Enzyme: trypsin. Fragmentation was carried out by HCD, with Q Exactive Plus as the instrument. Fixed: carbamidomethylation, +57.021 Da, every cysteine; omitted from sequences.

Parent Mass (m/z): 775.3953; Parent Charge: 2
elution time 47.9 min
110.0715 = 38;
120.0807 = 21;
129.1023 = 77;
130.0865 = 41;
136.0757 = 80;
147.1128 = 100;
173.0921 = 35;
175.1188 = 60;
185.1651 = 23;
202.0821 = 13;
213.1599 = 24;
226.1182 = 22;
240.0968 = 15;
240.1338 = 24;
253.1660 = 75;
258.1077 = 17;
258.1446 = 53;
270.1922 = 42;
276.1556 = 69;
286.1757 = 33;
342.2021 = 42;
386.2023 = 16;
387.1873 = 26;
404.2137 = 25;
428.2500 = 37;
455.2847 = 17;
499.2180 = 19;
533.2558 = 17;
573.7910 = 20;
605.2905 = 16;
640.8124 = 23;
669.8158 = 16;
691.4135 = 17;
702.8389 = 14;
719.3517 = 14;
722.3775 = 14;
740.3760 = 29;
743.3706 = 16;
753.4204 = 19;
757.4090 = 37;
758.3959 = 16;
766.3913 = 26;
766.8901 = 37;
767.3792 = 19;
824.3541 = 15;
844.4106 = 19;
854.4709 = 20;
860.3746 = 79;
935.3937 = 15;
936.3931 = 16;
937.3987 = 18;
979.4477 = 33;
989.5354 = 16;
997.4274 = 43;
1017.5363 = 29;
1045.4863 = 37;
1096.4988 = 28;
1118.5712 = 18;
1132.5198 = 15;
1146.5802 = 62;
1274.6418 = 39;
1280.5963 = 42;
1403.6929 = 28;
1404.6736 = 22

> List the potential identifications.
LRPGSIETYEQEK [99%]

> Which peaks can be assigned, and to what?
147.1128 y(1)
136.0757 Y immonium
129.1023 y(1)-H2O
253.1660 b(2)-NH3
276.1556 y(2)
1146.5802 b(10)
258.1446 y(2)-H2O
270.1922 b(2)
1280.5963 y(11)
130.0865 y(1)-NH3
1274.6418 b(11)
766.8901 prec-NH3^2
1017.5363 b(9)
1403.6929 b(12)
387.1873 y(3)-NH3
766.3913 prec-H2O^2
404.2137 y(3)
573.7910 b(10)^2
854.4709 b(8)
753.4204 b(7)
533.2558 y(4)
258.1077 int(EQ)
989.5354 a(9)
386.2023 y(3)-H2O
240.0968 int(EQ-H2O)

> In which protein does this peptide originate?
Dual specificity protein phosphatase 23 (DUSP23, Q9BVJ7), residues 128 to 140.

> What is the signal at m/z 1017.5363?
The identity of the m/z 1017.5363 peak is b(9): the first 9 residues (LRPGSIETY), charge 1+.